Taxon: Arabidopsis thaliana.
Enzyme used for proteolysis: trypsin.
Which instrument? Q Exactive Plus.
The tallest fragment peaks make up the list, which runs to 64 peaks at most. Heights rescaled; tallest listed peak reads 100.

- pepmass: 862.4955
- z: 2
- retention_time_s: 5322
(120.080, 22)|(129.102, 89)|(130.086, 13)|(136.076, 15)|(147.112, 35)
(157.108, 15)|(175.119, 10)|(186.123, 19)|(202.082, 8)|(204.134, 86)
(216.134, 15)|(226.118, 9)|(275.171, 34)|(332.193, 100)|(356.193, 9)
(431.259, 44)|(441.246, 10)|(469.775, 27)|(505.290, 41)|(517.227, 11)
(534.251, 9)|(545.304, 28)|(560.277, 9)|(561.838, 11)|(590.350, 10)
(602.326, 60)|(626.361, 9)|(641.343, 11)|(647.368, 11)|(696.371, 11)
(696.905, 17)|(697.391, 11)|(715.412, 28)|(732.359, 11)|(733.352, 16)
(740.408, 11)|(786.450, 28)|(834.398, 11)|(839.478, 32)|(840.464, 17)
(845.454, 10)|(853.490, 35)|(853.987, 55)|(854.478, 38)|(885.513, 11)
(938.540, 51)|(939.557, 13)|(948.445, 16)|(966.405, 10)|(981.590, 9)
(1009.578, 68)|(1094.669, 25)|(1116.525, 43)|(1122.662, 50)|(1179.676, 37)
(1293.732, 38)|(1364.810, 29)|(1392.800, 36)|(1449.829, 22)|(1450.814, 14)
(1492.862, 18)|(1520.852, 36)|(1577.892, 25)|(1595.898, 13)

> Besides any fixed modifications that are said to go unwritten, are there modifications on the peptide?
No.

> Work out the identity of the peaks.
129.102 [y1-H2O+]; 130.086 [y1-NH3+]; 147.112 [y1+]; 186.123 [y2-H2O+]; 204.134 [y2+]; 275.171 [y3+]; 332.193 [y4+]; 356.193 [int(ALGN)]; 431.259 [y5+]; 469.775 [b9++]; 505.290 [b10++]; 545.304 [y6+]; 561.838 [b11++]; 590.350 [b12++]; 602.326 [y7+]; 626.361 [b6+]; 647.368 [b13++]; 696.905 [b14++]; 715.412 [y8+]; 740.408 [b7+]; 786.450 [y9+]; 839.478 [b8+]; 853.490 [precursor-H2O++]; 853.987 [precursor-NH3++]; 885.513 [y10+]; 938.540 [b9+]; 981.590 [a10+]; 1009.578 [b10+]; 1094.669 [a11+]; 1122.662 [b11+]; 1179.676 [b12+]; 1293.732 [b13+]; 1364.810 [a14+]; 1392.800 [b14+]; 1449.829 [b15+]; 1492.862 [a16+]; 1520.852 [b16+]; 1577.892 [b17+]

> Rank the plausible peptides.
* RPATSLNVVALGNVGAGK: 0.99

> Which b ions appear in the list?
b6, b7, b8, b9, b10, b11, b12, b13, b14, b15, b16 and b17.

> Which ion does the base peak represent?
The ion at m/z 332.193 is y4+, corresponding to the last 4 residues (GAGK), charge 1+.